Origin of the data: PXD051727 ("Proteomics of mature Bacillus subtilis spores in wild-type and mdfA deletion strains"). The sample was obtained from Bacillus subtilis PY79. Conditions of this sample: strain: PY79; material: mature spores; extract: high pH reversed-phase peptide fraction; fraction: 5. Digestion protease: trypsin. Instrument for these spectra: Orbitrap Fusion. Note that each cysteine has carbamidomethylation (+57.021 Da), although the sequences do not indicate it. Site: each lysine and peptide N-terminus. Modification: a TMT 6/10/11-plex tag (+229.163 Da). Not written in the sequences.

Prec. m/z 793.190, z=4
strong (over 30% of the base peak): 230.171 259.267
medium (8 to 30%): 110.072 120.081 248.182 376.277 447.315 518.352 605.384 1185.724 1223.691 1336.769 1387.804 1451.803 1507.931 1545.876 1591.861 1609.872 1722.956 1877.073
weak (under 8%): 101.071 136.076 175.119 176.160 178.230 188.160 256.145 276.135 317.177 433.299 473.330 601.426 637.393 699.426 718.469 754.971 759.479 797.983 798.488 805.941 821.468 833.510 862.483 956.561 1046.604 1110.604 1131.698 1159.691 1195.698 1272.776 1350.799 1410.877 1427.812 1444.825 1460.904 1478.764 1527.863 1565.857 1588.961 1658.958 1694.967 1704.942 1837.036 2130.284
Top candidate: KGDFM(+15.99)GILN(+0.98)GTIIGTSENQLSAAK
Confidence: almost certain, 98%
Modified residues: oxidation on M5 and deamidation on N9
Chemical formula: C130[13C]12H236N31[15N]3O44S
Explained intensity: 49%
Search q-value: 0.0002
From protein: Protein YloV (yloV, O34751)
Protein positions: 470-493
Organism: Bacillus subtilis
Residues the ladder does not order: K1-D3, F4-G6, G10-T11, I13-Q19
Matched peaks:
- 101.071: immonium Q
- 120.081: immonium F
- 230.171: intact tag
- 376.277: y1
- 447.315: y2
- 518.352: y3
- 605.384: y4
- 718.469: y5
- 759.479: b3
- 1046.604: b6-CH4SO
- 1110.604: b6
- 1159.691: b7-CH4SO
- 1195.698: a7
- 1223.691: b7
- 1272.776: b8-CH4SO
- 1336.769: b8
- 1387.804: b9-CH4SO
- 1444.825: b10-CH4SO
- 1451.803: b9
- 1545.876: b11-CH4SO
- 1591.861: b11-H2O
- 1609.872: b11
- 1658.958: b12-CH4SO
- 1694.967: a12
- 1704.942: b12-H2O
- 1722.956: b12